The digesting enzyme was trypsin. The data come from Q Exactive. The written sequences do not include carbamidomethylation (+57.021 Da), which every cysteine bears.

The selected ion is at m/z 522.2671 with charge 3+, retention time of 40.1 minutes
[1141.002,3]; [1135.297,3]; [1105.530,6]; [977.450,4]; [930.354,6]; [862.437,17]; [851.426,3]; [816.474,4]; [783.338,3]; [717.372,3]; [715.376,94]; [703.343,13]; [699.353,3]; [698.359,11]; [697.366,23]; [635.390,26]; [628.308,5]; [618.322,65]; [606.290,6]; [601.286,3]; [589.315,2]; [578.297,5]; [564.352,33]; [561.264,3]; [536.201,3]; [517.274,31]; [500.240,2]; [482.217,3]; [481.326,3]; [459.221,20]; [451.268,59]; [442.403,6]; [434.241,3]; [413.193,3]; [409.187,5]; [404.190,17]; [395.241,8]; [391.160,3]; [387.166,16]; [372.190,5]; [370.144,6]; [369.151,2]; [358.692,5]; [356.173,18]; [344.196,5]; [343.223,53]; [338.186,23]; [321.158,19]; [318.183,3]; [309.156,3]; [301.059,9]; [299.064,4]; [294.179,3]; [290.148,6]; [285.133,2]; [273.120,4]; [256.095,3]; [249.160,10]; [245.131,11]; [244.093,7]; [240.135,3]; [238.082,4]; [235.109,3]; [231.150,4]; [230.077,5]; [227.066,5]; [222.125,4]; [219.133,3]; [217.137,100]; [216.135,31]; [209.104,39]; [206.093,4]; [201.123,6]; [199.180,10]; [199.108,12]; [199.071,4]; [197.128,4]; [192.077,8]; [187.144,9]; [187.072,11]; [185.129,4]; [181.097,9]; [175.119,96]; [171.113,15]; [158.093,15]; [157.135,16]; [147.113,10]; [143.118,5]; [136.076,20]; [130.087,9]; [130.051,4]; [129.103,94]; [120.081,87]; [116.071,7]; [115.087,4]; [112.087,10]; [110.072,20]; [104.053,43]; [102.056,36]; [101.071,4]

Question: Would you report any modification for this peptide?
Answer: No modification to report.

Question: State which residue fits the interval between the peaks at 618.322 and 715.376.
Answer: The gap equals 97.054 and corresponds to proline (P), which has a residue mass of 97.053.

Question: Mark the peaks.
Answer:
mz,ion
175.119,y1 +R
290.148,y2 +D
404.190,y3 +N
517.274,y4 +I
618.322,y5 +T
715.376,y6 +P
862.437,y7 +F
1105.530,y9 +QD
717.372,y12²⁺ +ISK
245.131,b2 +MI
703.343,b6
158.093,y1-NH3
273.120,y2-NH3
387.166,y3-NH3
500.240,y4-NH3
601.286,y5-NH3
697.366,y6-H2O
698.359,y6-NH3
217.137,a2
171.113,internal PT-CO
181.097,internal PT-H2O
199.108,internal PT
201.123,internal IS
216.135,internal SK
230.077,internal ND
244.093,internal QD
344.196,internal SKQ
372.190,internal KQD
391.160,internal QDF
459.221,internal SKQD
101.071,imm. Q
104.053,imm. M
112.087,imm. R-NH3
120.081,imm. F

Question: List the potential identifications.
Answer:
* MISKQDFPTINDR (confidence 0.99)